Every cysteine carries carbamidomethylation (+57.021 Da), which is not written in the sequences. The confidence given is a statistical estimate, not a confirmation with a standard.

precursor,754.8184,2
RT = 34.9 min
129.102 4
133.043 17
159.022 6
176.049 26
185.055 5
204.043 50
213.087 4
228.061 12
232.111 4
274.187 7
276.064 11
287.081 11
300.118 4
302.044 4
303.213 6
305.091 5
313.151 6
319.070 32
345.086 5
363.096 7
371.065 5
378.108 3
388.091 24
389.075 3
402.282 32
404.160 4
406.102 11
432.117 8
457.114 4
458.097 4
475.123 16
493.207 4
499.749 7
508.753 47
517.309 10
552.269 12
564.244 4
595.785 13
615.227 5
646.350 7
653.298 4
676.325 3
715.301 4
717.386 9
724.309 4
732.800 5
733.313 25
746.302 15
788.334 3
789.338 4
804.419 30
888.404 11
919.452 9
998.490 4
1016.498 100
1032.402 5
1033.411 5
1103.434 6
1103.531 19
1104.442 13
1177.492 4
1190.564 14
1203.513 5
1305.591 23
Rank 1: (+43.01)-CDSSPDSAEDVRK
Match confidence: 90%
Precursor mass error: +0.9 ppm
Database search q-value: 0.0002
Order not fixed by the main ion series: R12-K13
Annotation:
| m/z | ion |
|---|---|
| 303.213 | y2 |
| 402.282 | y3 |
| 517.309 | y4 |
| 646.350 | y5 |
| 717.386 | y6 |
| 804.419 | y7 |
| 919.452 | y8 |
| 1016.498 | y9 |
| 508.753 | y9²⁺ |
| 1103.531 | y10 |
| 552.269 | y10²⁺ |
| 1190.564 | y11 |
| 595.785 | y11²⁺ |
| 1305.591 | y12 |
| 653.298 | y12²⁺ |
| 204.043 | b1 |
| 319.070 | b2 |
| 406.102 | b3 |
| 129.102 | y1-H2O |
| 998.490 | y9-H2O |
| 499.749 | y9-H2O²⁺ |
| 388.091 | b3-H2O |
| 475.123 | b4-H2O |
| 176.049 | a1 |
| 378.108 | a3 |
| 746.302 | precursor-NH3²⁺ |
| 213.087 | int PD |
| 300.118 | int SPD |
| 615.227 | int PDSAED |
| 133.043 | C(cam) immonium |

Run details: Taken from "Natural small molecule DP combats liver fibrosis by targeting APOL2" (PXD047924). Source organism: Homo sapiens. Conditions of this sample: strain: LX-2; material: hepatic stellate cells (live-cell labeling); comparison: 20 µM DP-PT probe versus 20 µM DP-PT probe plus 100 µM DP. Proteolytic enzyme: trypsin. Run on Q Exactive, fragmented with HCD.